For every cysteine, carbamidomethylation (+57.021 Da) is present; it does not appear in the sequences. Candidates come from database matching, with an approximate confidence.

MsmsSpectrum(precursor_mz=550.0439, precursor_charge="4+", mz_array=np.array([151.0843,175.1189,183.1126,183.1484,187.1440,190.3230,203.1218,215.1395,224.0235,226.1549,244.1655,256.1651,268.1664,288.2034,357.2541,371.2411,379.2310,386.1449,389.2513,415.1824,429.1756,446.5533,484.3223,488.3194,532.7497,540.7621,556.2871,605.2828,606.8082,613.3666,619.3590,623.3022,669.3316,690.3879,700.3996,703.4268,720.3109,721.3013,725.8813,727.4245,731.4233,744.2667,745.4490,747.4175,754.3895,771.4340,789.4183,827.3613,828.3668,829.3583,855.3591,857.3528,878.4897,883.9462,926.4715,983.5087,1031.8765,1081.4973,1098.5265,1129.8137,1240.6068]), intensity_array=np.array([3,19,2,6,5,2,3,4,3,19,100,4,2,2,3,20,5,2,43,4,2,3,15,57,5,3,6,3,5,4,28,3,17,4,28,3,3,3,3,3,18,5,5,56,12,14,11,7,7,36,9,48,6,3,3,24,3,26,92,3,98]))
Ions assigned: {"175.1189": "y(1)", "288.2034": "y(2)", "389.2513": "y(3)", "488.3194": "y(4)", "619.3590": "y(5)", "690.3879": "y(6)", "747.4175": "y(7)", "789.4183": "b(7)", "926.4715": "b(8)", "556.2871": "b(10)(2+)", "1240.6068": "b(11)", "669.3316": "b(12)(2+)", "446.5533": "b(12)(3+)", "725.8813": "b(13)(2+)", "754.3895": "b(14)(2+)", "371.2411": "y(3)-18", "183.1126": "b(2)-18", "187.1440": "int TL-28", "215.1395": "int TL", "268.1664": "int PIG"}
Peptide: TVRDFGIHQGEPIGAMVTLR
Est. probability: 99%
Modifications: none
Monoisotopic mass: 2196.1474 Da
Share of listed intensity explained: 42%
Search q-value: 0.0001
Protein: Large ribosomal subunit protein uL5 (rpl5p, A0A060HM94)
Residues: 49-68
Taxon: Nitrososphaera viennensis
Observed mass: 2196.146 Da
Residues whose order the peaks leave open: T1-I7, Q9-G10

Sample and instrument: The sample under study is from Nitrososphaera viennensis EN76. Conditions of this sample: strain: EN76; material: cells; treatment: copper limitation (TETA chelator); time: 13 days; extract: TRIzol protein extract. The protein sample was treated with trypsin for digestion. Instrument used: Q Exactive Plus. Fragment peaks have been charge-reduced to 1+ wherever their charge could be determined.